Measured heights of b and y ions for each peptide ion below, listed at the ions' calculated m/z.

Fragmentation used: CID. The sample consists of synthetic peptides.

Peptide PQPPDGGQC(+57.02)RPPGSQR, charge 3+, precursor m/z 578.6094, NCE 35
mz: 1314.597 rel: 1 ion: y12
mz: 1199.570 rel: 2 ion: y11
mz: 1093.484 rel: 1 ion: b10
mz: 1085.527 rel: 1 ion: y9
mz: 957.468 rel: 6 ion: y8
mz: 937.383 rel: 1 ion: b9
mz: 818.884 rel: 36 ion: y15^2
mz: 797.438 rel: 6 ion: y7
mz: 780.355 rel: 20 ion: b15^2
mz: 777.353 rel: 5 ion: b8
mz: 716.325 rel: 7 ion: b14^2
mz: 706.328 rel: 591 ion: y13^2
mz: 672.809 rel: 13 ion: b13^2
mz: 657.802 rel: 282 ion: y12^2
mz: 649.294 rel: 20 ion: b7
mz: 641.337 rel: 63 ion: y6
mz: 600.289 rel: 732 ion: y11^2
mz: 595.772 rel: 4 ion: b11^2
mz: 592.273 rel: 10 ion: b6
mz: 547.246 rel: 52 ion: b10^2
mz: 544.284 rel: 32 ion: y5
mz: 543.267 rel: 50 ion: y9^2
mz: 535.251 rel: 221 ion: b5
mz: 479.238 rel: 23 ion: y8^2
mz: 420.224 rel: 13 ion: b4
mz: 399.222 rel: 4 ion: y7^2
mz: 390.210 rel: 4 ion: y3
mz: 323.171 rel: 21 ion: b3
mz: 321.172 rel: 16 ion: y6^2
mz: 303.178 rel: 3 ion: y2
mz: 272.646 rel: 1 ion: y5^2
mz: 226.119 rel: 999 ion: b2
mz: 224.119 rel: 1 ion: y4^2
mz: 175.119 rel: 5 ion: y1

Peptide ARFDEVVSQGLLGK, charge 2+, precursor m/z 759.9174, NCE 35
mz: 1372.722 rel: 309 ion: b13
mz: 1315.700 rel: 899 ion: b12
mz: 1291.689 rel: 129 ion: y12
mz: 1202.616 rel: 927 ion: b11
mz: 1144.621 rel: 77 ion: y11
mz: 1089.532 rel: 559 ion: b10
mz: 1032.511 rel: 482 ion: b9
mz: 1029.594 rel: 677 ion: y10
mz: 904.452 rel: 194 ion: b8
mz: 900.551 rel: 294 ion: y9
mz: 817.420 rel: 999 ion: b7
mz: 801.483 rel: 330 ion: y8
mz: 724.399 rel: 39 ion: y13^2
mz: 718.352 rel: 536 ion: b6
mz: 702.414 rel: 841 ion: y7
mz: 686.865 rel: 157 ion: b13^2
mz: 658.354 rel: 22 ion: b12^2
mz: 646.348 rel: 19 ion: y12^2
mz: 619.283 rel: 344 ion: b5
mz: 615.382 rel: 113 ion: y6
mz: 601.812 rel: 100 ion: b11^2
mz: 572.814 rel: 32 ion: y11^2
mz: 545.270 rel: 266 ion: b10^2
mz: 516.759 rel: 13 ion: b9^2
mz: 515.301 rel: 27 ion: y10^2
mz: 490.241 rel: 698 ion: b4
mz: 487.324 rel: 322 ion: y5
mz: 430.302 rel: 88 ion: y4
mz: 409.214 rel: 35 ion: b7^2
mz: 401.245 rel: 18 ion: y8^2
mz: 375.214 rel: 97 ion: b3
mz: 317.218 rel: 320 ion: y3
mz: 228.146 rel: 43 ion: b2

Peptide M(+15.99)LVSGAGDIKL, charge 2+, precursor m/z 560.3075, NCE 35
mz: 988.513 rel: 22 ion: b10
mz: 972.572 rel: 19 ion: y10
mz: 860.418 rel: 583 ion: b9
mz: 859.488 rel: 517 ion: y9
mz: 760.420 rel: 999 ion: y8
mz: 747.334 rel: 196 ion: b8
mz: 673.388 rel: 212 ion: y7
mz: 632.307 rel: 18 ion: b7
mz: 616.366 rel: 49 ion: y6
mz: 575.286 rel: 54 ion: b6
mz: 545.329 rel: 124 ion: y5
mz: 504.249 rel: 39 ion: b5
mz: 494.760 rel: 89 ion: b10^2
mz: 488.308 rel: 31 ion: y4
mz: 447.227 rel: 89 ion: b4
mz: 430.248 rel: 23 ion: y9^2
mz: 380.714 rel: 3 ion: y8^2
mz: 373.281 rel: 220 ion: y3
mz: 360.195 rel: 704 ion: b3
mz: 337.198 rel: 2 ion: y7^2
mz: 261.127 rel: 335 ion: b2
mz: 260.197 rel: 177 ion: y2

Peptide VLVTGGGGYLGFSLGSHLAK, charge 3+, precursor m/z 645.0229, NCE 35
mz: 1208.631 rel: 1 ion: b13
mz: 1129.636 rel: 1 ion: y11
mz: 1121.599 rel: 1 ion: b12
mz: 1016.552 rel: 4 ion: y10
mz: 974.531 rel: 3 ion: b11
mz: 959.531 rel: 1 ion: y9
mz: 917.509 rel: 34 ion: b10
mz: 917.497 rel: 34 ion: y19^2
mz: 893.978 rel: 1 ion: b19^2
mz: 860.954 rel: 999 ion: y18^2
mz: 858.459 rel: 1 ion: b18^2
mz: 812.462 rel: 28 ion: y8
mz: 811.420 rel: 582 ion: y17^2
mz: 804.425 rel: 3 ion: b9
mz: 801.917 rel: 2 ion: b17^2
mz: 760.896 rel: 283 ion: y16^2
mz: 732.386 rel: 103 ion: y15^2
mz: 725.430 rel: 1 ion: y7
mz: 703.875 rel: 19 ion: y14^2
mz: 675.364 rel: 5 ion: y13^2
mz: 612.346 rel: 20 ion: y6
mz: 584.340 rel: 3 ion: b7
mz: 565.322 rel: 5 ion: y11^2
mz: 555.325 rel: 5 ion: y5
mz: 527.319 rel: 4 ion: b6
mz: 470.297 rel: 14 ion: b5
mz: 468.293 rel: 2 ion: y4
mz: 413.276 rel: 28 ion: b4
mz: 406.735 rel: 2 ion: y8^2
mz: 363.219 rel: 1 ion: y7^2
mz: 331.234 rel: 1 ion: y3
mz: 312.228 rel: 36 ion: b3
mz: 306.677 rel: 1 ion: y6^2
mz: 278.166 rel: 1 ion: y5^2
mz: 234.650 rel: 1 ion: y4^2
mz: 218.150 rel: 1 ion: y2
mz: 213.160 rel: 67 ion: b2

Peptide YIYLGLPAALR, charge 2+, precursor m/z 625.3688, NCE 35
mz: 1086.667 rel: 2 ion: y10
mz: 1075.619 rel: 17 ion: b10
mz: 973.583 rel: 601 ion: y9
mz: 962.535 rel: 20 ion: b9
mz: 891.497 rel: 9 ion: b8
mz: 820.460 rel: 7 ion: b7
mz: 810.520 rel: 290 ion: y8
mz: 723.408 rel: 455 ion: b6
mz: 697.436 rel: 999 ion: y7
mz: 640.414 rel: 183 ion: y6
mz: 610.324 rel: 155 ion: b5
mz: 553.302 rel: 357 ion: b4
mz: 543.837 rel: 4 ion: y10^2
mz: 527.330 rel: 746 ion: y5
mz: 487.295 rel: 184 ion: y9^2
mz: 440.218 rel: 367 ion: b3
mz: 430.277 rel: 12 ion: y4
mz: 405.763 rel: 1 ion: y8^2
mz: 359.240 rel: 10 ion: y3
mz: 349.221 rel: 1 ion: y7^2
mz: 288.203 rel: 17 ion: y2
mz: 277.155 rel: 223 ion: b2
mz: 175.119 rel: 1 ion: y1

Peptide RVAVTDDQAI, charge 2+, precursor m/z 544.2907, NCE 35
mz: 956.480 rel: 133 ion: b9
mz: 931.473 rel: 1 ion: y9
mz: 885.442 rel: 163 ion: b8
mz: 832.405 rel: 10 ion: y8
mz: 761.368 rel: 18 ion: y7
mz: 757.384 rel: 25 ion: b7
mz: 662.299 rel: 78 ion: y6
mz: 642.357 rel: 25 ion: b6
mz: 561.251 rel: 11 ion: y5
mz: 527.330 rel: 60 ion: b5
mz: 478.743 rel: 999 ion: b9^2
mz: 446.225 rel: 11 ion: y4
mz: 443.225 rel: 144 ion: b8^2
mz: 426.282 rel: 125 ion: b4
mz: 379.196 rel: 17 ion: b7^2
mz: 331.198 rel: 7 ion: y3
mz: 327.214 rel: 30 ion: b3
mz: 264.169 rel: 1 ion: b5^2
mz: 256.177 rel: 8 ion: b2
mz: 203.139 rel: 47 ion: y2

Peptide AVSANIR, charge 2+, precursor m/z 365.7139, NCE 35
mz: 659.383 rel: 2 ion: y6
mz: 560.315 rel: 999 ion: y5
mz: 556.309 rel: 9 ion: b6
mz: 473.283 rel: 46 ion: y4
mz: 443.225 rel: 8 ion: b5
mz: 402.246 rel: 30 ion: y3
mz: 330.195 rel: 20 ion: y6^2
mz: 329.182 rel: 27 ion: b4
mz: 288.203 rel: 26 ion: y2
mz: 280.661 rel: 39 ion: y5^2
mz: 258.145 rel: 33 ion: b3
mz: 237.145 rel: 6 ion: y4^2
mz: 175.119 rel: 23 ion: y1
mz: 171.113 rel: 367 ion: b2

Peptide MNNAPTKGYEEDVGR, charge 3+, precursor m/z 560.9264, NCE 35
mz: 1350.563 rel: 1 ion: b12
mz: 1250.601 rel: 1 ion: y11
mz: 1235.536 rel: 1 ion: b11
mz: 1153.548 rel: 1 ion: y10
mz: 1106.494 rel: 10 ion: b10
mz: 1052.501 rel: 2 ion: y9
mz: 977.451 rel: 21 ion: b9
mz: 924.406 rel: 37 ion: y8
mz: 867.384 rel: 14 ion: y7
mz: 814.388 rel: 12 ion: b8
mz: 775.366 rel: 202 ion: y14^2
mz: 757.366 rel: 22 ion: b7
mz: 753.830 rel: 12 ion: b14^2
mz: 725.319 rel: 13 ion: b13^2
mz: 718.344 rel: 926 ion: y13^2
mz: 704.321 rel: 138 ion: y6
mz: 675.785 rel: 101 ion: b12^2
mz: 661.323 rel: 456 ion: y12^2
mz: 629.271 rel: 18 ion: b6
mz: 625.804 rel: 999 ion: y11^2
mz: 618.272 rel: 32 ion: b11^2
mz: 577.278 rel: 28 ion: y10^2
mz: 575.278 rel: 153 ion: y5
mz: 553.750 rel: 27 ion: b10^2
mz: 528.224 rel: 16 ion: b5
mz: 526.754 rel: 33 ion: y9^2
mz: 489.229 rel: 37 ion: b9^2
mz: 462.707 rel: 14 ion: y8^2
mz: 446.236 rel: 118 ion: y4
mz: 434.196 rel: 20 ion: y7^2
mz: 431.171 rel: 268 ion: b4
mz: 407.697 rel: 5 ion: b8^2
mz: 379.187 rel: 2 ion: b7^2
mz: 360.134 rel: 79 ion: b3
mz: 352.664 rel: 19 ion: y6^2
mz: 331.209 rel: 102 ion: y3
mz: 288.143 rel: 6 ion: y5^2
mz: 246.091 rel: 165 ion: b2
mz: 232.140 rel: 51 ion: y2
mz: 223.622 rel: 1 ion: y4^2
mz: 175.119 rel: 9 ion: y1

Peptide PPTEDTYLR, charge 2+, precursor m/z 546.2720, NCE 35
mz: 994.484 rel: 337 ion: y8
mz: 917.425 rel: 51 ion: b8
mz: 897.431 rel: 229 ion: y7
mz: 804.341 rel: 23 ion: b7
mz: 796.384 rel: 145 ion: y6
mz: 667.341 rel: 131 ion: y5
mz: 641.278 rel: 6 ion: b6
mz: 552.314 rel: 200 ion: y4
mz: 540.230 rel: 173 ion: b5
mz: 497.746 rel: 999 ion: y8^2
mz: 451.266 rel: 28 ion: y3
mz: 449.219 rel: 12 ion: y7^2
mz: 425.203 rel: 38 ion: b4
mz: 334.174 rel: 1 ion: y5^2
mz: 296.160 rel: 11 ion: b3
mz: 288.203 rel: 14 ion: y2
mz: 195.113 rel: 18 ion: b2
mz: 175.119 rel: 34 ion: y1